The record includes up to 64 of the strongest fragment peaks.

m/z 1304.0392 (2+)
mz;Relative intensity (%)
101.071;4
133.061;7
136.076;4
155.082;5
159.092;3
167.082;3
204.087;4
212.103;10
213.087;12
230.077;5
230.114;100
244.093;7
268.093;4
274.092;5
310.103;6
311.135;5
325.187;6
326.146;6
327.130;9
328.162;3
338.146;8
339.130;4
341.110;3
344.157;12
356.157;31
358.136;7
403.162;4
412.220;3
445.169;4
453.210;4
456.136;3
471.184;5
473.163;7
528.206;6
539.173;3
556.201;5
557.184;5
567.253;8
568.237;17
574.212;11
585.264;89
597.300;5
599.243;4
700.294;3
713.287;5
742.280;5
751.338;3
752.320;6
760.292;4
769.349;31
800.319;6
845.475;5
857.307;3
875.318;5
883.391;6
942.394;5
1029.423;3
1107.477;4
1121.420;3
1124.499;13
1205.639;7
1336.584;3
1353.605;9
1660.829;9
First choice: NDQDTWDYTNPNLSGQGDPGSNPN picked at isotope +1
Est. probability: 90%
Modified residues: none
Theoretical neutral mass: 2605.0589 Da
Intensity explained: 77%
Bonds covered: 14 of 23
Organism: Homo sapiens
Precursor neutral mass: 2606.064 Da (M+1 peak)
Order not shown by the fragments: N1-D2, Y8-N10, P11-L13, G15-G17, P19-S21
Explained peaks: 101.071 imm Q; 133.061 y1; 136.076 imm Y; 155.082 int PG; 159.092 imm W; 212.103 y2-H2O; 213.087 y2-NH3; 230.077 b2; 230.114 y2; 244.093 int DQ; 325.187 int PNL; 326.146 y3-H2O; 327.130 y3-NH3; 341.110 b3-NH3; 344.157 y3; 356.157 int PGSN; 358.136 b3; 403.162 int DTW; 412.220 int PNLS; 445.169 a4; 453.210 int PGSNP; 456.136 b4-NH3; 471.184 y5-NH3; 473.163 b4; 556.201 b5-H2O; 557.184 b5-NH3; 567.253 y6-H2O; 568.237 y6-NH3; 574.212 b5; 585.264 y6; 597.300 int PNLSGQ; 700.294 y7; 742.280 b6-H2O; 760.292 b6; 857.307 b7-H2O; 875.318 b7; 942.394 y10; 1029.423 y11; 1121.420 b9-H2O; 1124.499 y12-H2O; 1336.584 y14-NH3; 1353.605 y14

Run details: Species sampled: Homo sapiens. Conditions of this sample: material: T lymphocyte nuclei; silac mix: resting vs IL-2 stimulated 5 min. MS/MS fragmentation: HCD.